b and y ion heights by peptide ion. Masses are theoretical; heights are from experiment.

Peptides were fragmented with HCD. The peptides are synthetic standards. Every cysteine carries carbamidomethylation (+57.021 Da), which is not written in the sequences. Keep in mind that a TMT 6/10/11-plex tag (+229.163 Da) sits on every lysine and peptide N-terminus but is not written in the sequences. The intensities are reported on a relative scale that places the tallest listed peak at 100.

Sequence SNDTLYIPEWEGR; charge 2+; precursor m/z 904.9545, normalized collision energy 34
175.119	21	y1
232.140	57	y2
317.202	21	b1
431.245	14	b2
546.272	100	b3
547.262	64	y4
647.320	29	b4
760.404	36	b5
773.358	57	y6
886.442	14	y7
923.467	71	b6
1036.551	50	b7
1049.505	14	y8
1162.589	7	y9
1262.647	7	b9
1263.637	36	y10

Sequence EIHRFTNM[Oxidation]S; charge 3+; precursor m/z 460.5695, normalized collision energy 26
106.050	6	y1
253.085	4	y2
305.182	1	b3²⁺
359.213	4	b1
383.232	5	b4²⁺
456.766	2	b5²⁺
472.297	2	b2
507.290	7	b6²⁺
511.248	2	y8²⁺
564.312	100	b7²⁺
637.829	20	b8²⁺
771.345	1	y6

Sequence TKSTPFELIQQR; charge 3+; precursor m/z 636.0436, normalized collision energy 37
175.119	30	y1
303.178	6	y2
331.218	6	b1
344.742	8	b2²⁺
388.258	19	b3²⁺
431.236	10	y3
438.781	55	b4²⁺
515.788	4	y8²⁺
544.320	12	y4
560.842	20	b6²⁺
625.363	100	b7²⁺
657.404	23	y5
681.905	61	b8²⁺
688.476	2	b2
738.447	13	b9²⁺
775.508	4	b3
786.447	16	y6
788.456	11	y11²⁺
802.477	6	b10²⁺
866.506	10	b11²⁺
933.515	12	y7
1030.568	47	y8
1131.616	4	y9
1218.648	7	y10
1249.719	3	b7
1362.803	2	b8

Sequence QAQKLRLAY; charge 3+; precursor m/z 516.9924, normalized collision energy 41
182.081	33	y1
253.118	10	y2
358.229	45	b1
429.266	30	b2
457.795	100	b4²⁺
496.826	2	y6²⁺
514.337	45	b5²⁺
522.303	8	y4
560.856	5	y7²⁺
592.387	10	b6²⁺
596.374	23	y8²⁺
635.388	13	y5
992.645	3	y6
1120.704	3	y7
1191.741	7	y8

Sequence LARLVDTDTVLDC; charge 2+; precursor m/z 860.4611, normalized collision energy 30
179.048	18	y1
294.075	24	y2
343.254	4	b1
407.159	11	y3
414.291	1	b2
449.290	19	b6²⁺
499.813	2	b7²⁺
506.228	1	y4
557.327	36	b8²⁺
570.393	1	b3
607.851	26	b9²⁺
657.385	47	b10²⁺
713.927	40	b11²⁺
771.440	100	b12²⁺
782.545	2	b5
897.572	11	b6
1113.646	9	b8
1214.694	7	b9
1313.763	17	b10
1377.668	2	y12
1426.847	10	b11
1541.874	4	b12